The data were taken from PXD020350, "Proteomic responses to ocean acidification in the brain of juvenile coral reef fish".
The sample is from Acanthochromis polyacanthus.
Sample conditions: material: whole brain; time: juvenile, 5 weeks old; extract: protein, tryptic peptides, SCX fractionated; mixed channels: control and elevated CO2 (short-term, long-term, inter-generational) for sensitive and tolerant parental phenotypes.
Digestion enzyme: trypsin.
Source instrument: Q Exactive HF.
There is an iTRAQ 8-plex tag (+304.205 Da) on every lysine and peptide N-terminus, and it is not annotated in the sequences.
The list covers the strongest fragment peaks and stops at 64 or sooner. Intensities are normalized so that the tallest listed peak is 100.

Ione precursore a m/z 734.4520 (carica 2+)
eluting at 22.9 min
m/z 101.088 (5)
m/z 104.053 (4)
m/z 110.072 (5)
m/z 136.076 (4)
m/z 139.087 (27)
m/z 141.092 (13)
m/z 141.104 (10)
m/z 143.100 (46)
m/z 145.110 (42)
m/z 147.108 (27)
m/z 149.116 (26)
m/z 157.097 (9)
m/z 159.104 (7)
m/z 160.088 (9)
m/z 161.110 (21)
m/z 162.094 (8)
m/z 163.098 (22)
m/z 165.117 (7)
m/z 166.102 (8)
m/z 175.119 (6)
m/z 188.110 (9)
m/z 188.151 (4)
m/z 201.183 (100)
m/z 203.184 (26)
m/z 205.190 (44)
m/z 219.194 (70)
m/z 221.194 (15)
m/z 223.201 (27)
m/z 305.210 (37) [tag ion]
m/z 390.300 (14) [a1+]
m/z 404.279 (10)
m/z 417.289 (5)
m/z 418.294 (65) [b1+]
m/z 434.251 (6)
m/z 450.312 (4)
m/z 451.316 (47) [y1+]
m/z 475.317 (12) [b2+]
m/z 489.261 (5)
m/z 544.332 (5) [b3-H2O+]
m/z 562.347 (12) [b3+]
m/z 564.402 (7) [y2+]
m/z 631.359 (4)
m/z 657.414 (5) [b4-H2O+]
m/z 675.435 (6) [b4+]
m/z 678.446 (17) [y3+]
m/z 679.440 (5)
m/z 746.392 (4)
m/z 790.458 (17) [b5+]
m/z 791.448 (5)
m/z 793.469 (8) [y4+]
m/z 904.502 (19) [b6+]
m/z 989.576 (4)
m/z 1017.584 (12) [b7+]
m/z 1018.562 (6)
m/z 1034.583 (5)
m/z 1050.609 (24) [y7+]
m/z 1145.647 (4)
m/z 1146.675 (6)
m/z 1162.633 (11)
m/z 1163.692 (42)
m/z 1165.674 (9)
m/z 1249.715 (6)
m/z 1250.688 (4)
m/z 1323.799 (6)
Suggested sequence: IGSIDNIK
Conf.: 99%
Modified residues: only the fixed ones | Formula: C51[13C]14H114N16[15N]2O19 | Error: -1.6 ppm | Cleavages seen: 7 of 7 | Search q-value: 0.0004